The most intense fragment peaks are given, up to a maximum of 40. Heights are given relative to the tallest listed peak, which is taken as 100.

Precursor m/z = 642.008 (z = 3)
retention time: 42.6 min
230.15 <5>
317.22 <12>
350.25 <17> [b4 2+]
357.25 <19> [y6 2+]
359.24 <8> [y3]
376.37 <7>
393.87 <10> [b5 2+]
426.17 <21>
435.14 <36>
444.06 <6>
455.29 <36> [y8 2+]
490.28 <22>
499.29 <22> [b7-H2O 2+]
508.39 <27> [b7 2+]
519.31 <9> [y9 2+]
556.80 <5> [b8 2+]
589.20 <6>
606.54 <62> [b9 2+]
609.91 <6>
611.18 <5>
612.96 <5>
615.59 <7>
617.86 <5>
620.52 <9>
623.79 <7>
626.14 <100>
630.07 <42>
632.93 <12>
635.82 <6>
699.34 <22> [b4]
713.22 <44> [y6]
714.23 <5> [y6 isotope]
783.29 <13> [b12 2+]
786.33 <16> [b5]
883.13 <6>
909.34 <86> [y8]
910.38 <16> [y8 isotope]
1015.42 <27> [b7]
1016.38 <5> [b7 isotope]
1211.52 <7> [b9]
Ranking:
* (+229.16)-QNQVSTQPVPQEPSR	90%
Molecular formula: C78[13C]4H135N24[15N]O28
Monoisotopic mass: 1923.0013 Da
Share of listed intensity explained: 58%
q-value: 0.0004
From protein: Catenin delta-2 (Ctnnd2, O35927)
Location: 1159-1173

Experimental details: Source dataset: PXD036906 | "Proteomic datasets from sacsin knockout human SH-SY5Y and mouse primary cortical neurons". Sample species: Mus musculus. The proteins were cleaved with trypsin. Acquired with CID fragmentation. Fragments were measured at unit resolution, so match them within 0.5 m/z.